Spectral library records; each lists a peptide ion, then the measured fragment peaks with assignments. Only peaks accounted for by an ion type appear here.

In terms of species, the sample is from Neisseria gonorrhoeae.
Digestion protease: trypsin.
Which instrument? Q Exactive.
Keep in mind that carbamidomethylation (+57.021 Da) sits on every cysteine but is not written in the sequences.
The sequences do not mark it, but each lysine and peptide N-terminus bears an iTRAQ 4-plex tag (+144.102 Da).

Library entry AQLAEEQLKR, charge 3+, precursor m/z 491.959
145.109 / 0.133 (cleaved tag), 175.119 / 0.104 (y1),
188.151 / 0.075 (a1), 216.146 / 0.064 (b1),
313.187 / 0.041 (int. QLA), 344.204 / 0.128 (b2),
457.289 / 0.154 (b3), 528.326 / 0.104 (b4),
560.399 / 0.048 (y3), 629.864 / 0.039 (y9++),
657.367 / 0.086 (b5), 688.462 / 0.124 (y4),
786.408 / 0.034 (b6), 817.500 / 0.197 (y5),
946.541 / 0.109 (y6), 1000.560 / 0.045 (y7-NH3),
1017.580 / 0.352 (y7), 1130.666 / 0.275 (y8),
1473.861 / 1.000 (parent)
Reliability: very high

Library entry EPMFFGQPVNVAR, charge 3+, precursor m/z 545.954
120.081 / 0.643 (imm. F), 145.109 / 0.099 (cleaved tag),
169.134 / 0.115 (int. PV-CO), 175.119 / 0.140 (y1),
186.124 / 0.054 (int. VN-CO), 197.128 / 0.058 (int. PV),
214.119 / 0.072 (int. VN), 229.101 / 0.056 (int. PM),
246.157 / 0.131 (y2), 274.152 / 0.271 (b1),
311.171 / 0.136 (int. PVN), 371.204 / 0.153 (b2),
410.240 / 0.052 (int. PVNV), 442.241 / 0.059 (y4-NH3),
459.267 / 0.249 (y4), 474.251 / 0.114 (a3),
502.246 / 0.455 (b3), 558.336 / 0.203 (y5),
621.318 / 0.214 (a4), 638.364 / 0.067 (y6-NH3),
649.313 / 0.448 (b4), 655.388 / 1.000 (y6),
796.382 / 0.062 (b5), 823.448 / 0.096 (y8-NH3),
840.470 / 0.077 (y8)
Reliability: very high